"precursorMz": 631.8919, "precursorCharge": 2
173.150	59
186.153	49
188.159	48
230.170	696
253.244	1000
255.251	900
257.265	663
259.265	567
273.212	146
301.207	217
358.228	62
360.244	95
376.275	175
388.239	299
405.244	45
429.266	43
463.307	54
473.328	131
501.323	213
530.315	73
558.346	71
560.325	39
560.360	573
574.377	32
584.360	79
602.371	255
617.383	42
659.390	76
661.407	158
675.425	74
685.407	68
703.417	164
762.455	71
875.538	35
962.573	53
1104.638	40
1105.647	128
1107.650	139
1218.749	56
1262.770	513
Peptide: (tmt)-ASLTTPSK(tmt) (very high)
Mass error: +3.6 ppm | Cleavages seen: 7 of 7 | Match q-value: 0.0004 | Neutral mass: 1261.769 Da | Residues whose order the peaks leave open: none
Fragment matches:
173.150	59 = ?
186.153	49 = ?
188.159	48 = ?
230.170	696 = cleaved tag
253.244	1000 = ?
255.251	900 = ?
257.265	663 = ?
259.265	567 = ?
273.212	146 = a1
301.207	217 = b1
358.228	62 = ?
360.244	95 = a2
376.275	175 = y1
388.239	299 = b2
405.244	45 = ?
429.266	43 = y6-H2O++
463.307	54 = y2
473.328	131 = a3
501.323	213 = b3
530.315	73 = ?
558.346	71 = ?
560.325	39 = ?
560.360	573 = y3
574.377	32 = a4
584.360	79 = b4-H2O
602.371	255 = b4
617.383	42 = ?
659.390	76 = ?
661.407	158 = y4
675.425	74 = a5
685.407	68 = b5-H2O
703.417	164 = b5
762.455	71 = y5
875.538	35 = y6
962.573	53 = y7
1104.638	40 = ?
1105.647	128 = ?
1107.650	139 = ?
1218.749	56 = ?
1262.770	513 = precursor

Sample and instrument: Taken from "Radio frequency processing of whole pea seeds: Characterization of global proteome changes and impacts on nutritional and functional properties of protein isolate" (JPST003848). The sample under study is from Lathyrus oleraceus subsp. oleraceus. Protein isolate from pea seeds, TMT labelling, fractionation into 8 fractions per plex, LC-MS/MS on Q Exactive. Sample conditions: material: seed protein isolate. Peptides were generated by digestion with trypsin. What were the spectra measured on? Q Exactive.